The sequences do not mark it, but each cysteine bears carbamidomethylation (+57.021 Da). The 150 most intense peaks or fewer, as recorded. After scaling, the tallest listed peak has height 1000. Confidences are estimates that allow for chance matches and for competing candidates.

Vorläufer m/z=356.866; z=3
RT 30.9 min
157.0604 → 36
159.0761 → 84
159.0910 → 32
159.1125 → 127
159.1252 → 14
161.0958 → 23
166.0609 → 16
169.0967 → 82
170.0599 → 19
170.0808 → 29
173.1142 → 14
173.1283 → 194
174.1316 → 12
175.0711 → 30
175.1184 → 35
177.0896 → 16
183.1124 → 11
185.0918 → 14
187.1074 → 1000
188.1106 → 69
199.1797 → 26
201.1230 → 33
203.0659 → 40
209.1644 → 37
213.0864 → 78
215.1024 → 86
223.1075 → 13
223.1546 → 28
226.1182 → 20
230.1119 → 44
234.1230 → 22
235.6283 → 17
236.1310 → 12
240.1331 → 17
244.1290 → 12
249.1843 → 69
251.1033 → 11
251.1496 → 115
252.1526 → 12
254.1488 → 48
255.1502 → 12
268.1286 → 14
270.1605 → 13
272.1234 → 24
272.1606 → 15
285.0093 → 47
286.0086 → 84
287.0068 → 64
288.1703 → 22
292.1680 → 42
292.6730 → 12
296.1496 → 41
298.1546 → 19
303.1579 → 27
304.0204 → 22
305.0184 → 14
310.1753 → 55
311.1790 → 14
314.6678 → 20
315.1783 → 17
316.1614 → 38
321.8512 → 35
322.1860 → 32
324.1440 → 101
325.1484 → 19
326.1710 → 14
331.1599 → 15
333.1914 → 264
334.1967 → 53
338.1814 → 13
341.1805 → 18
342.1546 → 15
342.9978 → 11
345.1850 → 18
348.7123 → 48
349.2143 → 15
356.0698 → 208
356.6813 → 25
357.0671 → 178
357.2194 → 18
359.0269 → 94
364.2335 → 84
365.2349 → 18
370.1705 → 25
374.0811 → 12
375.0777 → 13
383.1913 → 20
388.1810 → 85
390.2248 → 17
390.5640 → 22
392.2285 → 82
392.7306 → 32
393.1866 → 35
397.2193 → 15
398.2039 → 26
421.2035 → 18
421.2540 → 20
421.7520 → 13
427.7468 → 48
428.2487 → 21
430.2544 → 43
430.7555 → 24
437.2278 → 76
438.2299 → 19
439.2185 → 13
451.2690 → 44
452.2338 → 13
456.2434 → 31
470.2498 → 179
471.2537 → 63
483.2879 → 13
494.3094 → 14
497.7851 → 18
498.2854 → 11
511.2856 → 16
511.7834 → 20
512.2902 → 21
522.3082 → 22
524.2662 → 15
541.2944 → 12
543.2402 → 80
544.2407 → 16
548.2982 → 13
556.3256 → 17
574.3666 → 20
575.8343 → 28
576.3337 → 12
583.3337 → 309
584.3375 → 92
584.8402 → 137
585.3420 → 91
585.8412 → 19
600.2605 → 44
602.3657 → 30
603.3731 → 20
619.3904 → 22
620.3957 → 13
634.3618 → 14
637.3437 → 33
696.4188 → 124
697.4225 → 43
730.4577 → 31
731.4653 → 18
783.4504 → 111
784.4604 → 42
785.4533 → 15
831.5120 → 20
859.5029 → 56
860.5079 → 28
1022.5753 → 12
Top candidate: DVASILHWK
Estimated probability: 99%
Modifications: none
Elemental formula: C50H77N13O13
Share of listed intensity explained: 53%
Protein match: Carbonic anhydrase (LOC104247023, A0A1U7YDQ8)
Protein positions: 323-331
Fragment ions:
* 187.1074 = a2
* 583.3337 = y4
* 333.1914 = y2
* 173.1283 = internal SI-CO
* 470.2498 = y3
* 696.4188 = y5
* 251.1496 = internal LH
* 783.4504 = y6
* 324.1440 = internal HW
* 584.3375 = y4 isotope
* 215.1024 = b2
* 159.0761 = internal AS
* 364.2335 = internal ILH
* 392.2285 = y6++
* 437.2278 = internal LHW
* 188.1106 = a2 isotope
* 471.2537 = y3 isotope
* 334.1967 = y2 isotope
* 254.1488 = internal ASI-H2O
* 348.7123 = y5++
* 427.7468 = y7++
* 451.2690 = internal SILH
* 697.4225 = y5 isotope
* 292.1680 = y4++
* 784.4604 = y6 isotope
* 296.1496 = internal HW-CO
* 316.1614 = y2-NH3
* 201.1230 = internal SI
* 159.0910 = immonium W
* 392.7306 = y6++ isotope
* 223.1546 = internal LH-CO
* 428.2487 = y7++ isotope
* 325.1484 = internal HW isotope
* 438.2299 = internal LHW isotope
* 365.2349 = internal ILH isotope
* 235.6283 = y3++
* 315.1783 = y2-H2O
* 349.2143 = y5++ isotope
* 272.1606 = internal ASI
* 268.1286 = b3-H2O
* 174.1316 = internal SI-CO isotope
* 255.1502 = internal ASI-H2O isotope
* 252.1526 = internal LH isotope
* 183.1124 = internal SI-H2O

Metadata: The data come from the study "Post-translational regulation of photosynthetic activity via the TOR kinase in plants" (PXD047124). The sample is from Nicotiana benthamiana. The sample: material: leaf; treatment: vehicle (DMSO). Protein digestion was performed with trypsin. Spectra from Q Exactive, fragmentation method HCD.